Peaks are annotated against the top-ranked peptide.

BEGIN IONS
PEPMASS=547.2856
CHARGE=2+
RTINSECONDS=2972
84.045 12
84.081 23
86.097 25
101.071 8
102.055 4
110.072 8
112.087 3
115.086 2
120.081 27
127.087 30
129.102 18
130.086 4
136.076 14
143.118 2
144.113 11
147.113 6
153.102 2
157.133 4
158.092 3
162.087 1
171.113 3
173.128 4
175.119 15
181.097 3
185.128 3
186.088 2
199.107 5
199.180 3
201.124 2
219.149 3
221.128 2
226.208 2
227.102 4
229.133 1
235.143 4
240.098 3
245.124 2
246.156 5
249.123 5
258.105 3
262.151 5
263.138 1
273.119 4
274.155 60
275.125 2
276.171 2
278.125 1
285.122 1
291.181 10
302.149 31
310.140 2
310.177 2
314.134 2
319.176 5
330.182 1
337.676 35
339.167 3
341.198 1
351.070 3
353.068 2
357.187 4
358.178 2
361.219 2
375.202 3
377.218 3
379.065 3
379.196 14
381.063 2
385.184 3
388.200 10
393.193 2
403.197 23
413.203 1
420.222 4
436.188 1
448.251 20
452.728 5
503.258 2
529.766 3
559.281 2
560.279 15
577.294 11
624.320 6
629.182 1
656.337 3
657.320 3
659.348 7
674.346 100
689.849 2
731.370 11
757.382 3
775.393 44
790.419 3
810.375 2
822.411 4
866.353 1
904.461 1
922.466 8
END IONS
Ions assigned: 175.12 y1, 262.15 y2, 361.22 y3, 448.25 y4, 577.29 y5, 674.35 y6, 337.68 y6++, 775.39 y7, 388.20 y7++, 922.47 y8, 319.18 b2, 420.22 b3, 158.09 y1-NH3, 245.12 y2-NH3, 559.28 y5-H2O, 656.34 y6-H2O, 657.32 y6-NH3, 757.38 y7-H2O, 379.20 y7-H2O++, 452.73 y8-H2O++, 302.15 b2-NH3, 403.20 b3-NH3, 358.18 b6-H2O++, 144.11 a1, 291.18 a2, 171.11 internal-TP-CO, 181.10 internal-TP-H2O, 199.11 internal-TP, 221.13 internal-FT-CO, 227.10 internal-PE, 249.12 internal-FT, 314.13 internal-PES, 413.20 internal-PESV, 84.05 imm(E-H2O), 102.06 imm(E), 112.09 imm(R-NH3), 120.08 imm(F)
Interpretation: K[Carbamyl]FTPESVSR, 0.90
Modified residues: carbamylation on K1
Molecular formula: C47H76N14O16
Monoisotopic mass: 1092.5564 Da
Matched intensity: 56%
Cleavages seen: 8 of 8
Measured neutral mass: 1092.557 Da
Order taken from the database: none

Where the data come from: Digested with trypsin. Tandem mass spectra were obtained on Q Exactive HF by means of HCD fragmentation.